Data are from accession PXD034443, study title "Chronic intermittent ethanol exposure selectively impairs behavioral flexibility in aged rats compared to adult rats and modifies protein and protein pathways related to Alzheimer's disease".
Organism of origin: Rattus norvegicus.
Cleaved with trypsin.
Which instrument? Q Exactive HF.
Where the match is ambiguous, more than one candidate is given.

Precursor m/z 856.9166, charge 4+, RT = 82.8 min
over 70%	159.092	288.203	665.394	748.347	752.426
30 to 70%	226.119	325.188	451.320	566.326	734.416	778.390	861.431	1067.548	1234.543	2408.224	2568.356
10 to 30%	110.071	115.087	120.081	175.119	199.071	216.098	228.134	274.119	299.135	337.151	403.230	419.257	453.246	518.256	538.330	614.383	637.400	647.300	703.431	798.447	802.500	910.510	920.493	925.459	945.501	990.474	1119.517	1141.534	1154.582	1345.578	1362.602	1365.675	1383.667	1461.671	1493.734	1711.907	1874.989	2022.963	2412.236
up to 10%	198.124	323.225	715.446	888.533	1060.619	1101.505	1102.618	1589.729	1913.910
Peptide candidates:
1. (tmtpro)-NFVSWESQTQPQVQVQDEEITEDDLR, 0.99
PTMs: a TMTpro tag on the N-terminus
Formula: C141[13C]7H227N37[15N]2O54
Monoisotopic mass: 3423.6391 Da
Precursor error: -0.5 ppm
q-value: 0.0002
Source protein: Syntaxin-7 (Stx7, O70257)
Order not fixed by the main ion series: W5-E6, Q8-Q10, P11-V13
Matched peaks: 175.119 (y1); 288.203 (y2); 403.230 (y3); 518.256 (y4); 647.300 (y5); 748.347 (y6); 861.431 (y7); 990.474 (y8); 1119.517 (y9); 1234.543 (y10); 1362.602 (y11); 1461.671 (y12); 1589.729 (y13); 1913.910 (y16); 419.257 (b1); 566.326 (b2); 665.394 (b3); 752.426 (b4); 1067.548 (b6); 1154.582 (b7); 1101.505 (y9-H2O); 1345.578 (y11-NH3); 734.416 (b4-H2O); 920.493 (b5-H2O); 1365.675 (b9-H2O); 1493.734 (b10-H2O); 538.330 (a2); 637.400 (a3); 198.124 (int QP-CO); 216.098 (int SQ); 226.119 (int QP); 228.134 (int QV); 274.119 (int SW); 325.188 (int PQV); 453.246 (int QPQV); 120.081 (Imm-F); 159.092 (Imm-W)